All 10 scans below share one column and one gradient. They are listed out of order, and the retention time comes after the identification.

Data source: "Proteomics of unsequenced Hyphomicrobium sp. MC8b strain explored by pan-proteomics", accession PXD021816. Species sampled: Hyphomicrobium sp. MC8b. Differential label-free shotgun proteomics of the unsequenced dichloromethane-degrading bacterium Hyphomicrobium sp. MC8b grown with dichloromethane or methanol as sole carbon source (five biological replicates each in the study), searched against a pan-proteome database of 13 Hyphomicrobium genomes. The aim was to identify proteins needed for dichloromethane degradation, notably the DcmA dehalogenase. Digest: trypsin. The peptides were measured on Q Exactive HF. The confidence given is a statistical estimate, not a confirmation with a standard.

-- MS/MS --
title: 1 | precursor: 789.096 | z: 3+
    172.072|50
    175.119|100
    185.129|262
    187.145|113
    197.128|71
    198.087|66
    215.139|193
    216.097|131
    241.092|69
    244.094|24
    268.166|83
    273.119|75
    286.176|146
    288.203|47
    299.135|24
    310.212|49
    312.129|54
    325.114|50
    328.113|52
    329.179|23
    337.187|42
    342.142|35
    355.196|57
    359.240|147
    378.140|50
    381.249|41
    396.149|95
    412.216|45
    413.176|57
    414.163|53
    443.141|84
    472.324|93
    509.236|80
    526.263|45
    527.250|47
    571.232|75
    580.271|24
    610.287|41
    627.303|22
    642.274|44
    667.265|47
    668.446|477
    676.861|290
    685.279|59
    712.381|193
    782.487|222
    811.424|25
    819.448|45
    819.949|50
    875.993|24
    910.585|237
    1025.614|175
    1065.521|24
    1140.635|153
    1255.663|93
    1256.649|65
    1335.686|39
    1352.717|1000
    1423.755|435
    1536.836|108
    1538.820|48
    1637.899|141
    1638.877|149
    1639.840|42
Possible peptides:
- AITNGSAITIAPDDDKNPVIALR - 99%
Interpreted peaks: 172.072 is int(NG), 175.119 is y1+, 185.129 is b2+, 187.145 is int(IT-CO), 197.128 is int(PV), 198.087 is int(TN-H2O), 215.139 is int(IT), 216.097 is int(TN), 268.166 is b3-H2O+, 273.119 is int(TNG), 286.176 is b3+, 288.203 is y2+, 310.212 is int(PVI), 328.113 is int(PDD), 329.179 is int(ITN), 359.240 is y3+, 381.249 is int(PVIA), 443.141 is int(PDDD), 472.324 is y4+, 526.263 is b6-H2O+, 527.250 is b6-NH3+, 571.232 is int(PDDDK), 668.446 is y6+, 676.861 is y12++, 685.279 is int(PDDDKN), 712.381 is y13++, 782.487 is y7+, 811.424 is b9-H2O+, 819.448 is y15++, 819.949 is y15++ 13C, 875.993 is y16++, 910.585 is y8+, 1025.614 is y9+, 1140.635 is y10+, 1255.663 is y11+, 1335.686 is y12-NH3+, 1352.717 is y12+, 1423.755 is y13+, 1536.836 is y14+, 1637.899 is y15+
RT (min): 66.4

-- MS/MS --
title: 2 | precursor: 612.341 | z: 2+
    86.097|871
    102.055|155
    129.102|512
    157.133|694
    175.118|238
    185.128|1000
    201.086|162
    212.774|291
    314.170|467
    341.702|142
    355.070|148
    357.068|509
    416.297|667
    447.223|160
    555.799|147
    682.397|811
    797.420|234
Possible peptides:
- LAELDHEIRK - 99%
Interpreted peaks: 86.097 is immonium L/I, 102.055 is immonium E, 129.102 is y1-H2O+, 157.133 is a2+, 185.128 is b2+, 201.086 is int(AE), 314.170 is b3+, 341.702 is y5++, 416.297 is y3+, 555.799 is y9++, 682.397 is y5+, 797.420 is y6+
RT (min): 20.5

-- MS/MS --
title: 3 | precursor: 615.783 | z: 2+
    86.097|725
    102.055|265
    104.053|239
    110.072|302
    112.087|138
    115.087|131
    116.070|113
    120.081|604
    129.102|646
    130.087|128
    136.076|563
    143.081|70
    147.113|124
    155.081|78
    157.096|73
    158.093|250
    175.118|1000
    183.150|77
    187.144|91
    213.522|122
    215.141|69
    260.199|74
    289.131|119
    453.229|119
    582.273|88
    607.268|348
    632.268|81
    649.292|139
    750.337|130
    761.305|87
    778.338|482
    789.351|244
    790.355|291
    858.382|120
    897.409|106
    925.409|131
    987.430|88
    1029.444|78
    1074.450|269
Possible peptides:
- RSEFEEFMR - 99%
Interpreted peaks: 102.055 is immonium E, 104.053 is immonium M, 112.087 is immonium R-NH3, 120.081 is immonium F, 158.093 is y1-NH3+, 175.118 is y1+, 289.131 is y2-NH3+, 453.229 is y3+, 582.273 is y4+, 607.268 is precursor-NH3++, 632.268 is b5-NH3+, 649.292 is b5+, 750.337 is a6+, 761.305 is b6-NH3+, 778.338 is b6+, 858.382 is y6+, 897.409 is a7+, 925.409 is b7+, 987.430 is y7+, 1074.450 is y8+
RT (min): 44.8

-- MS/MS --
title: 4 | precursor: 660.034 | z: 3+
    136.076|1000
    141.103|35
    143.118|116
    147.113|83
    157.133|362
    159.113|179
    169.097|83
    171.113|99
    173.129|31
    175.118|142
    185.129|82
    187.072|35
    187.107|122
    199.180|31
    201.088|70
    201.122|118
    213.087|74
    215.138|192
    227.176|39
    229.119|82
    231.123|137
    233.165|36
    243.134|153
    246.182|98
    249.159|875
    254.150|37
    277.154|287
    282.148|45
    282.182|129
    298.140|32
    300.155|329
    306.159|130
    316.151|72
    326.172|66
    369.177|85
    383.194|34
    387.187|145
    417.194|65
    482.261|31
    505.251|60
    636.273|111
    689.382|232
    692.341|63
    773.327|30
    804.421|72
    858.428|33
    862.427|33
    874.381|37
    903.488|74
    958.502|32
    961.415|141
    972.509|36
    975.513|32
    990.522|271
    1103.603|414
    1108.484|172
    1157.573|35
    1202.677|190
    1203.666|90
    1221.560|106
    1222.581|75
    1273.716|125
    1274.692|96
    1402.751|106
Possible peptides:
- YLLSVEAVLSVDRGTEVK - 99%
Interpreted peaks: 136.076 is immonium Y, 143.118 is int(AV-CO), 147.113 is y1+, 159.113 is int(SV-CO), 169.097 is int(SV-H2O), 171.113 is int(AV), 173.129 is int(LS-CO), 187.107 is int(SV), 199.180 is int(LL-CO), 201.088 is int(EA), 201.122 is int(LS), 227.176 is int(LL), 229.119 is int(VE), 246.182 is y2+, 249.159 is a2+, 277.154 is b2+, 298.140 is int(SVE-H2O), 300.155 is int(VEA), 316.151 is int(SVE), 387.187 is int(SVEA), 804.421 is y7+, 903.488 is y8+, 972.509 is y9-H2O+, 990.522 is y9+, 1103.603 is y10+, 1202.677 is y11+, 1273.716 is y12+, 1402.751 is y13+
RT (min): 78.2

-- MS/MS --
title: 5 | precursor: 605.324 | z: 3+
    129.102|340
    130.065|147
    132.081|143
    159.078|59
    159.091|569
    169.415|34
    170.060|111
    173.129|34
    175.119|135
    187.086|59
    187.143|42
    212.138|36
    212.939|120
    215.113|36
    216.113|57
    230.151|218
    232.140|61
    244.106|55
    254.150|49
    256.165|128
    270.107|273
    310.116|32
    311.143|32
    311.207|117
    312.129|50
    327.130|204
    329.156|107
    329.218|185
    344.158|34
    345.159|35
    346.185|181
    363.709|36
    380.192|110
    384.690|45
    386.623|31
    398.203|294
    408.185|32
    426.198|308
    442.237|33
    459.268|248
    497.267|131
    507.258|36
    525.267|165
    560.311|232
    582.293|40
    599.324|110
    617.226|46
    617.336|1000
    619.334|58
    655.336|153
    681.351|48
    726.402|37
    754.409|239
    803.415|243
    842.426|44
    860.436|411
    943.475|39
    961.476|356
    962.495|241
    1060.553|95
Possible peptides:
- TKVPGDGVVTGWGTINGR - 99%
Interpreted peaks: 159.078 is int(TG), 159.091 is immonium W, 175.119 is y1+, 212.138 is b2-H2O+, 215.113 is y2-NH3+, 216.113 is int(GW-CO), 230.151 is b2+, 232.140 is y2+, 244.106 is int(GW), 254.150 is int(VPG), 256.165 is int(GVV), 270.107 is int(PGD), 311.207 is b3-H2O+, 327.130 is int(PGDG), 329.156 is y3-NH3+, 329.218 is b3+, 346.185 is y3+, 426.198 is int(PGDGV), 442.237 is y4-NH3+, 459.268 is y4+, 497.267 is b11-H2O++, 525.267 is int(PGDGVV), 560.311 is y5+, 617.336 is y6+, 655.336 is b7+, 754.409 is b8+, 803.415 is y7+, 842.426 is y8-H2O+, 860.436 is y8+, 943.475 is y9-H2O+, 961.476 is y9+, 1060.553 is y10+
RT (min): 52.4

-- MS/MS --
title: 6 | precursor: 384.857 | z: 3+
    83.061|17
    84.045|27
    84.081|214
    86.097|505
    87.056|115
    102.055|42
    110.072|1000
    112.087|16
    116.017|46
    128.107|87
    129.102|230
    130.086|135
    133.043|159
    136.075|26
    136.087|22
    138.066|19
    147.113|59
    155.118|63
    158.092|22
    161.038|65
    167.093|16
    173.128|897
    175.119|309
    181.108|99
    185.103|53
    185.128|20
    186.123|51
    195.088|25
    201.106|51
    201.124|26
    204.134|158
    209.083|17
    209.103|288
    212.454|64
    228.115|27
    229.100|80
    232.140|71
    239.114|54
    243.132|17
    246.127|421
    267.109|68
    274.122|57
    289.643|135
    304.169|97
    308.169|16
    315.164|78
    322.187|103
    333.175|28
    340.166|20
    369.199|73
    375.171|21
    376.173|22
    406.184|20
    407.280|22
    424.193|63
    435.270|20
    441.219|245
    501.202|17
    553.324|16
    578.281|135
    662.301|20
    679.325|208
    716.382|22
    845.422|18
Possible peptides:
- SLC(cam)LTHHER - 95%
Interpreted peaks: 84.045 is immonium E-H2O, 86.097 is immonium L/I, 102.055 is immonium E, 110.072 is immonium H, 112.087 is immonium R-NH3, 133.043 is immonium C(cam), 158.092 is y1-NH3+, 173.128 is a2+, 175.119 is y1+, 201.124 is b2+, 239.114 is int(TH), 246.127 is int(LC(cam)-CO), 267.109 is int(HE), 274.122 is int(LC(cam)), 289.643 is y4++, 340.166 is y5++, 375.171 is int(C(cam)LT), 376.173 is int(THH), 424.193 is y3-NH3+, 441.219 is y3+, 578.281 is y4+, 662.301 is y5-NH3+, 679.325 is y5+
RT (min): 10.3

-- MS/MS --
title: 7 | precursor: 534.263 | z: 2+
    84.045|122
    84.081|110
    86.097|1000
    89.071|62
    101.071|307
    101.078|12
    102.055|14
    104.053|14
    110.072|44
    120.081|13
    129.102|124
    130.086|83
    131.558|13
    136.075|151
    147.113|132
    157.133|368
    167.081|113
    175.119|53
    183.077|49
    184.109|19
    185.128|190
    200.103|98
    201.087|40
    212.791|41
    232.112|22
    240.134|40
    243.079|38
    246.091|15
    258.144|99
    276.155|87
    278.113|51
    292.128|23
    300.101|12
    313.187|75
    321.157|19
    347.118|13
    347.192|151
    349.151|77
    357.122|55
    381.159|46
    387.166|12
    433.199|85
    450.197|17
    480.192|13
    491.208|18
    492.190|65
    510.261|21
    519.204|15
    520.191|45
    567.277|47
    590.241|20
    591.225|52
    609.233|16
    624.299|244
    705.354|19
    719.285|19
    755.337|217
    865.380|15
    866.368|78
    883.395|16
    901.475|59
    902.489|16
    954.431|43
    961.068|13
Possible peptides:
- IAQMGGYAEK - 99%
Interpreted peaks: 84.045 is immonium E-H2O, 84.081 is immonium K-NH3, 86.097 is immonium L/I, 101.071 is immonium Q, 102.055 is immonium E, 104.053 is immonium M, 129.102 is y1-H2O+, 130.086 is y1-NH3+, 136.075 is immonium Y, 147.113 is y1+, 157.133 is a2+, 183.077 is int(AE-H2O), 185.128 is b2+, 200.103 is int(AQ), 201.087 is int(AE), 246.091 is int(MGG), 258.144 is y2-H2O+, 276.155 is y2+, 278.113 is int(GGY), 292.128 is int(GYA), 313.187 is b3+, 347.192 is y3+, 349.151 is int(GGYA), 433.199 is y8-H2O++, 510.261 is y4+, 567.277 is y5+, 624.299 is y6+, 755.337 is y7+, 865.380 is y8-H2O+, 866.368 is y8-NH3+, 883.395 is y8+, 954.431 is y9+
RT (min): 25.1

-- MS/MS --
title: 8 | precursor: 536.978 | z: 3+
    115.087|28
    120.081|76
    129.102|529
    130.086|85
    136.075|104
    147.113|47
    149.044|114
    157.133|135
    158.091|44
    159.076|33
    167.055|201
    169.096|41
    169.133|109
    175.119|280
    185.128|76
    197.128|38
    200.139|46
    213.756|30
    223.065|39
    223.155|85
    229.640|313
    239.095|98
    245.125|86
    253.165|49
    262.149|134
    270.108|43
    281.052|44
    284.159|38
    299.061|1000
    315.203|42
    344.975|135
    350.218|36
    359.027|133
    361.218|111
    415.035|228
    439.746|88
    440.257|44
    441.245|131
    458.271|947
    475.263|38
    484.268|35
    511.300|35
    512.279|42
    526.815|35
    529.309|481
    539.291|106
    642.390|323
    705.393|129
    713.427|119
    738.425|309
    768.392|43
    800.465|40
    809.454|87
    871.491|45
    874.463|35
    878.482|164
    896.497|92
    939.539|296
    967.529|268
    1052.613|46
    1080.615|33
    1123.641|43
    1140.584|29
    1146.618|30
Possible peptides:
- AKIRPGDASALAPVSR - 99%
Interpreted peaks: 157.133 is int(AL-CO), 158.091 is y1-NH3+, 159.076 is int(AS), 169.096 is int(AP), 169.133 is int(PV-CO), 175.119 is y1+, 185.128 is int(AL), 197.128 is int(PV), 200.139 is b2+, 229.640 is y4++, 245.125 is y2-NH3+, 262.149 is y2+, 270.108 is int(PGD), 284.159 is int(PVS), 361.218 is y3+, 439.746 is b9-H2O++, 440.257 is y4-H2O+, 441.245 is y4-NH3+, 458.271 is y4+, 475.263 is b10-H2O++, 484.268 is b10++, 511.300 is y5-H2O+, 512.279 is y5-NH3+, 529.309 is y5+, 642.390 is y6+, 705.393 is y14++, 713.427 is y7+, 738.425 is b7+, 800.465 is y8+, 809.454 is b8+, 871.491 is y9+, 878.482 is b9-H2O+, 896.497 is b9+, 939.539 is a10+, 967.529 is b10+, 1052.613 is a11+, 1080.615 is b11+, 1140.584 is y12+
RT (min): 27.2

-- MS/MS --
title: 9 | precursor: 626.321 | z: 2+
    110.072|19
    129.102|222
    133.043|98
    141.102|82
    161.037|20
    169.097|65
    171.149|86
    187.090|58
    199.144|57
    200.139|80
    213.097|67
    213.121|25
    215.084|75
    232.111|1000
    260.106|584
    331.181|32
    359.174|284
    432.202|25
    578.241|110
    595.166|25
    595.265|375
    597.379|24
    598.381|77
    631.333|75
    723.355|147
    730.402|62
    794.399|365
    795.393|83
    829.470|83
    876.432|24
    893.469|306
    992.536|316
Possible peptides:
- C(cam)VVVAKPC(cam)RY - 99%
Interpreted peaks: 133.043 is a1+, 171.149 is int(VV-CO), 199.144 is int(VV), 200.139 is int(AK), 232.111 is a2+, 260.106 is b2+, 331.181 is a3+, 359.174 is b3+, 578.241 is y4-NH3+, 595.265 is y4+, 723.355 is y5+, 794.399 is y6+, 876.432 is y7-NH3+, 893.469 is y7+, 992.536 is y8+
RT (min): 21.6

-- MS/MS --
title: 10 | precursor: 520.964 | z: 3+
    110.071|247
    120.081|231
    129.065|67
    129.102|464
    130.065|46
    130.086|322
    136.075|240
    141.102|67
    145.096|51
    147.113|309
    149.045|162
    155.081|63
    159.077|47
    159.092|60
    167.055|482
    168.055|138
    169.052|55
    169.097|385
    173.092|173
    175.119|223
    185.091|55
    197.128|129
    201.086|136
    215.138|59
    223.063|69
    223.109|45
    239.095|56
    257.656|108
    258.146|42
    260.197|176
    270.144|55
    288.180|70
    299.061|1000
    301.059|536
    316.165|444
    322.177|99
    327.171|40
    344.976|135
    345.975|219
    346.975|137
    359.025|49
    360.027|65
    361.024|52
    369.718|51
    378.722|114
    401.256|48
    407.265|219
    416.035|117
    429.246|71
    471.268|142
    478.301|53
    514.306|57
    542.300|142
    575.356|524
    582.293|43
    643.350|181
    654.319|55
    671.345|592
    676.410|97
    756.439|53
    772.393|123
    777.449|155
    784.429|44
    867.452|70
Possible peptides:
- KRGEAELTTPAFLK - 99%
Interpreted peaks: 120.081 is immonium F, 129.102 is y1-H2O+, 130.086 is y1-NH3+, 147.113 is y1+, 260.197 is y2+, 270.144 is int(TPA), 288.180 is y5++, 316.165 is int(PAF), 327.171 is b6-H2O++, 407.265 is y3+, 429.246 is int(PAFL), 471.268 is b4+, 478.301 is y4+, 514.306 is a5+, 542.300 is b5+, 575.356 is y5+, 643.350 is a6+, 654.319 is b6-NH3+, 671.345 is b6+, 756.439 is a7+, 777.449 is y7+, 784.429 is b7+
RT (min): 38.9